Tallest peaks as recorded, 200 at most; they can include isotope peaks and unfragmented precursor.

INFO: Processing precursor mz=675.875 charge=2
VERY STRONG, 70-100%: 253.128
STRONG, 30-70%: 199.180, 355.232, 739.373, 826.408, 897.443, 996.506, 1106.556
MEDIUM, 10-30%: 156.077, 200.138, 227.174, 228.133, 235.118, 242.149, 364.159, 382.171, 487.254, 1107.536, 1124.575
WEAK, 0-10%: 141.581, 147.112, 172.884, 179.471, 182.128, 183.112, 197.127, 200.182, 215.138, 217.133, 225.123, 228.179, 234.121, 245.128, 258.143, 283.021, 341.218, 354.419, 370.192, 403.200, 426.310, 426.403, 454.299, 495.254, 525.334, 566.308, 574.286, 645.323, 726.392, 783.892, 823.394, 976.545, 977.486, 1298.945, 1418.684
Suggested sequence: LLQVASPFLEPH
Probability correct: 0.99
Not ruled out: nothing close
Formula: C64H99N15O17
Monoisotopic mass: 1349.7343 Da
Matched intensity: 87%
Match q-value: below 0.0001
Protein: Nuclear pore complex protein Nup155 (NUP155, O75694)
Taxon: Homo sapiens
Neutral mass: 1349.735 Da
Peptide ends: one end was not made by the enzyme
Stretches of unproven order: P7-F8
What each peak is: 253.128 y2+, 739.373 y6+, 897.443 y8+, 355.232 b3+, 826.408 y7+, 996.506 y9+, 199.180 a2+, 1106.556 y10-H2O+, 156.077 y1+, 200.138 internal QV-CO, 235.118 y2-H2O+, 227.174 b2+, 242.149 internal LQ, 228.133 internal QV, 487.254 internal PFLE, 1124.575 y10+, 364.159 y3-H2O+, 1107.536 y10-NH3+, 382.171 y3+, 454.299 b4+, 245.128 internal PF, 495.254 y4+, 200.182 a2+ 13C, 370.192 y6++, 217.133 internal PF-CO, 525.334 b5+, 258.143 internal VAS, 341.218 internal LQV, 228.179 b2+ 13C

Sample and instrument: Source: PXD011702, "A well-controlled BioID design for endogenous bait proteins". Organism of origin: Homo sapiens. Recorded for this sample: strain: HCT116; material: cells; treatment: doxorubicin and biotin; dose: doxorubicin 1 µM; biotin 50 µM; time: 24 h; medium: McCoy's 5A with dialyzed FBS; extract: streptavidin enrichment of biotinylated proteins. Protein digestion was performed with trypsin. Spectrometer: Q Exactive. Multiply charged fragments may be listed at their singly charged m/z, since the data were charge-deconvoluted.